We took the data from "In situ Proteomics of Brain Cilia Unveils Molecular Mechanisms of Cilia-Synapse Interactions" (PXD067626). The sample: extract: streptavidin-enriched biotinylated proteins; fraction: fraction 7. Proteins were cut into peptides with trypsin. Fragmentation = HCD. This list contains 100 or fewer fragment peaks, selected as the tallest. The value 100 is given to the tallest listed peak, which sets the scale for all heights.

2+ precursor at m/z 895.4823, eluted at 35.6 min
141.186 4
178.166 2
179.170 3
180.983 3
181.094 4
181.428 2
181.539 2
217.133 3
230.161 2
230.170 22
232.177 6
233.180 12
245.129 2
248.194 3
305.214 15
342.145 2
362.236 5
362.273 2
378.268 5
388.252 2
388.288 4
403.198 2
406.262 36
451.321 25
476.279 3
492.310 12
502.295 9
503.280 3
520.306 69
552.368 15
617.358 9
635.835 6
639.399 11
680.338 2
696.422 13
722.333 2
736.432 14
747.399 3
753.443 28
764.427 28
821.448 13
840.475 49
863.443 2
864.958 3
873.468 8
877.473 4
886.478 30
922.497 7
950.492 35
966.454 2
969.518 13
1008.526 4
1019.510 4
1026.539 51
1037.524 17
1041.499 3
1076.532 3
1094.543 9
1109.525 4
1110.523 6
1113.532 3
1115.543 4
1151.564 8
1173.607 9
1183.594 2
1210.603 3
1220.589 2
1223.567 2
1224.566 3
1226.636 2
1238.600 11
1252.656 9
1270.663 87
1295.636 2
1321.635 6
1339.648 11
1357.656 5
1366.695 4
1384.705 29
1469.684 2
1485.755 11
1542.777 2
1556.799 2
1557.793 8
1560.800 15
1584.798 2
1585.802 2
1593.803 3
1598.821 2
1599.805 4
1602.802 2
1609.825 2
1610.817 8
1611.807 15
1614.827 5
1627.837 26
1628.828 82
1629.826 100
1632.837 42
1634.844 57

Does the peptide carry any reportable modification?
Yes, this peptide has a TMTpro tag on the N-terminus and a TMTpro tag on K12.

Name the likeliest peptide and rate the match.
(tmtpro)-TNPFGESGGSTK(tmtpro) [firm]

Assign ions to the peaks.
1270.66 = y10, 520.31 = b2, 1026.54 = y8, 840.48 = y6, 406.26 = b1, 950.49 = b6, 886.48 = precursor-H2O²⁺, 1384.71 = y11, 764.43 = b4, 753.44 = y5, 451.32 = y1, 1037.52 = b7, 552.37 = y2, 305.21 = cleaved tag, 736.43 = a4, 969.52 = y7, 696.42 = y4, 821.45 = b5, 492.31 = a2, 1238.60 = b10, 639.40 = y3, 1339.65 = b11, 1173.61 = y9, 1094.54 = b8, 502.30 = b2-H2O, 617.36 = b3, 1252.66 = y10-H2O, 1151.56 = b9, 922.50 = a6, 635.84 = y10²⁺, 1321.64 = b11-H2O, 378.27 = a1, 1366.70 = y11-H2O, 1019.51 = b7-H2O, 1008.53 = y8-H2O, 503.28 = b2-NH3, 217.13 = PF-CO internal, 747.40 = b4-NH3, 1076.53 = b8-H2O, 1210.60 = a10, 1220.59 = b10-H2O, 245.13 = PF internal

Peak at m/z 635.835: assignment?
That's y10²⁺ at m/z 635.835, in other words the last 10 residues (PFGESGGSTK), charge 2+.

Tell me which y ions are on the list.
y1, y2, y3, y4, y5, y6, y7, y8, y9, y10 and y11.

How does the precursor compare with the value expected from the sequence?
A theoretical m/z of 895.4824 puts the error at -0.2 ppm.